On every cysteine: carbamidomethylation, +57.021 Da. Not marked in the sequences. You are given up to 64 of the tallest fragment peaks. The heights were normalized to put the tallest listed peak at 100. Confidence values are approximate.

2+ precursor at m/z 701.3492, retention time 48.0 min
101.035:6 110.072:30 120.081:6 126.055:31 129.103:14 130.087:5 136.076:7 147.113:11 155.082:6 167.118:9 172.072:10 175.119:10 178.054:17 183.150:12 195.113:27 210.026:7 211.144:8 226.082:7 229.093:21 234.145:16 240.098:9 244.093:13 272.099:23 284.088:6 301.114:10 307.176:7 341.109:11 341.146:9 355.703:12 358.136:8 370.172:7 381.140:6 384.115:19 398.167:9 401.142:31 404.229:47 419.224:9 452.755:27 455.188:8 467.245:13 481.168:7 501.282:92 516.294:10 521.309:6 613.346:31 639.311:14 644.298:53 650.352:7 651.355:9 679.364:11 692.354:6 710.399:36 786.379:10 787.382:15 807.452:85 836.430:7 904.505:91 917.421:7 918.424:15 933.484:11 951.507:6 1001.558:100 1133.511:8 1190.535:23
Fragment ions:
mz,ion
175.119,y1
516.294,y4
613.346,y5
710.399,y6
355.703,y6 2+
807.452,y7
404.229,y7 2+
904.505,y8
452.755,y8 2+
1001.558,y9
501.282,y9 2+
101.035,b1
272.099,b3
401.142,b4
384.115,b4-NH3
481.168,b5-NH3
167.118,int(PP-CO)
172.072,int(GN)
195.113,int(PP)
226.082,int(NE-H2O)
244.093,int(NE)
301.114,int(GNE)
341.146,int(NEP)
398.167,int(GNEP)
120.081,Imm-F
Sequence: (carb)-GGNEPPPPPPPFR
Estimated probability: 99%
Modifications: carbamylation on the N-terminus
Theoretical neutral mass: 1400.6837 Da
Mass error: +0.1 ppm
Explained intensity: 60%
Backbone bonds with an ion: 9 of 12
Species: Homo sapiens
Measured neutral mass: 1400.684 Da

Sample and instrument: Sample source (organism): Homo sapiens. Sample details: strain: U2OS; material: cells; method: Q Exactive HF. Proteins were digested with trypsin. Peptides were fragmented with HCD.